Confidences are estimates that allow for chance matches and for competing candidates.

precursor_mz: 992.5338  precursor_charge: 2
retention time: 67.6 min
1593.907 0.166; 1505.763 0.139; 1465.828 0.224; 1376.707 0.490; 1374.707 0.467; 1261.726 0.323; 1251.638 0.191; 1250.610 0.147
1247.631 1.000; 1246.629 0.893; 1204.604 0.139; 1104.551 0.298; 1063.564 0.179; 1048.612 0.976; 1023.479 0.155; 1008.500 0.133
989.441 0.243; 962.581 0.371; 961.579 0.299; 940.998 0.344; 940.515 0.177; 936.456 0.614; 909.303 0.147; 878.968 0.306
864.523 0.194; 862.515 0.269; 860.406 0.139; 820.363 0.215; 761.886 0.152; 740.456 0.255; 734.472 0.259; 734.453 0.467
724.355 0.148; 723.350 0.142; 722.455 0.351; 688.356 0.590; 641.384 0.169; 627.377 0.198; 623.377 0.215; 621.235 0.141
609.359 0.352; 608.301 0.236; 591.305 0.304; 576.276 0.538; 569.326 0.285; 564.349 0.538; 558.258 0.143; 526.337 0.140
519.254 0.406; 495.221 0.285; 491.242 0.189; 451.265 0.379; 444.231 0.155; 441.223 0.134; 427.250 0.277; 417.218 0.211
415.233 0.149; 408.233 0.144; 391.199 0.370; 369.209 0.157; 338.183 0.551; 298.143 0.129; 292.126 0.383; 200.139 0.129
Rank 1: [Carbamidomethyl]-GLYQGFNVSVQGIIIYR, probability 0.70; or something else, probability 0.30
Neutral mass: 1983.053 Da
Fragment matches:
ion	m/z
y9	1048.612
b8	936.456
y2	338.183
y4	564.349
b5	576.276
y6	734.453
b4	519.254
YQ internal	292.126
y3	451.265
b3	391.199
y11	1261.726
y15²⁺	878.968
y8	961.579
b10-H2O	1104.551
y7	862.515
y13	1465.828
b7-NH3	820.363
b9	1023.479
b11	1250.610
b5-H2O	558.258
b6	723.350
a2	200.139

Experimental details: Sample organism: Homo sapiens. Sample conditions: strain: FreeStyle 293-F; material: cells; treatment: biotinylated GCGR antagonist; dose: 1 µM; time: 10 min. Digestion enzyme: trypsin.